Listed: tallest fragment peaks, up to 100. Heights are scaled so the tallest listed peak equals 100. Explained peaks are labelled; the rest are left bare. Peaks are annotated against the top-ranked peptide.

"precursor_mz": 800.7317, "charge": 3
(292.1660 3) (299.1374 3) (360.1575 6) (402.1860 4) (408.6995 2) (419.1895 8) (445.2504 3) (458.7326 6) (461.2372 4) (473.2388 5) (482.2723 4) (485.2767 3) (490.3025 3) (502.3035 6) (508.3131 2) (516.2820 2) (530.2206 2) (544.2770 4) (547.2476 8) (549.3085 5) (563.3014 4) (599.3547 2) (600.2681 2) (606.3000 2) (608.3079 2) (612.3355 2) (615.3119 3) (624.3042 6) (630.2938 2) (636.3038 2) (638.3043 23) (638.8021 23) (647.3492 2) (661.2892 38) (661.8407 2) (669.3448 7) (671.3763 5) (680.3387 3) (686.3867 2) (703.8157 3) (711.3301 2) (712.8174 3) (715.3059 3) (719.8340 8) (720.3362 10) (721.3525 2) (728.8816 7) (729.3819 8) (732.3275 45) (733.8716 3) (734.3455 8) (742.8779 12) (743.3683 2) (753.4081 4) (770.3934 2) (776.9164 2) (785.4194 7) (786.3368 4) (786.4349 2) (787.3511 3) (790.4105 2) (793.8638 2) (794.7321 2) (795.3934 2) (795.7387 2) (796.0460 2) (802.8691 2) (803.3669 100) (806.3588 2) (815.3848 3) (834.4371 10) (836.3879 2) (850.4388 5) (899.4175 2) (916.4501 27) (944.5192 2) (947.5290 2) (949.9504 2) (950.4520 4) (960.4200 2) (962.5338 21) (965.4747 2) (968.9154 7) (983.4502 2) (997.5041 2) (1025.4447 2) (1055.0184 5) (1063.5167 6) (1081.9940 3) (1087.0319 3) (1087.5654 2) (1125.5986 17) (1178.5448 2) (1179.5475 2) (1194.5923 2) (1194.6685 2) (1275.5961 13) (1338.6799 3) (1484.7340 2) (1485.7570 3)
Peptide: none found

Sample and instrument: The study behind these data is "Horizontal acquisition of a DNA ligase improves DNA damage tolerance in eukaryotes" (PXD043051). Organism(s): Adineta vaga. Sample conditions: material: whole animal soluble protein extract. Digestion enzyme: trypsin. Spectrometer: timsTOF Pro.